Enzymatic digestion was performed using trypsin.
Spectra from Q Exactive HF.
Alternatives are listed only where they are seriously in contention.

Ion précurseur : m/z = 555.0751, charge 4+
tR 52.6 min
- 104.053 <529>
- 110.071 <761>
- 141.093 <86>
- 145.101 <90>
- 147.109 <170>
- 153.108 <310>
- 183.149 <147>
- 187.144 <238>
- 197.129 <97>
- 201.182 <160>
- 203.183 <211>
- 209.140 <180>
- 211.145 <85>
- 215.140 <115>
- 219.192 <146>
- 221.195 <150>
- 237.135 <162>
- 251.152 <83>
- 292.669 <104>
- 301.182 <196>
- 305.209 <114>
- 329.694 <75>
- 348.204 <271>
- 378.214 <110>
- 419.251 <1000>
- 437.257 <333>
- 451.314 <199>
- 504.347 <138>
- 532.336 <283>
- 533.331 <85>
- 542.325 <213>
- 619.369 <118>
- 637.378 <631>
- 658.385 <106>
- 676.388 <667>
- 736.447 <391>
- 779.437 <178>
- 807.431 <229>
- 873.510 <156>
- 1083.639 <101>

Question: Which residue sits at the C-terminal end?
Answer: Lysine, symbol K.

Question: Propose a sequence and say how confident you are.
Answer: [iTRAQ8plex]-NLSGMLTLPLHVGEK[iTRAQ8plex]
Posterior probability: 0.99
Could also be: none

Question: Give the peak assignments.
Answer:
m/z 419.251: b1
m/z 110.071: imm H
m/z 676.388: b4
m/z 637.378: y3
m/z 104.053: imm M
m/z 736.447: y4
m/z 437.257: y5 2+
m/z 532.336: b2
m/z 348.204: PLH internal
m/z 187.144: LT-CO internal
m/z 807.431: b5
m/z 542.325: y7 2+
m/z 451.314: y1
m/z 209.140: HV-CO internal
m/z 779.437: a5
m/z 237.135: HV internal
m/z 873.510: y5
m/z 183.149: LP-CO internal
m/z 504.347: a2
m/z 619.369: b3
m/z 215.140: LT internal
m/z 305.209: tag ion
m/z 658.385: b4-H2O
m/z 1083.639: y7
m/z 197.129: LT-H2O internal
m/z 211.145: LP internal

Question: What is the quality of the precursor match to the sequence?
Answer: Compared with the calculated m/z (555.0776), the error amounts to -4.5 ppm.

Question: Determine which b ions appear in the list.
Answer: b1, b2, b3, b4 and b5.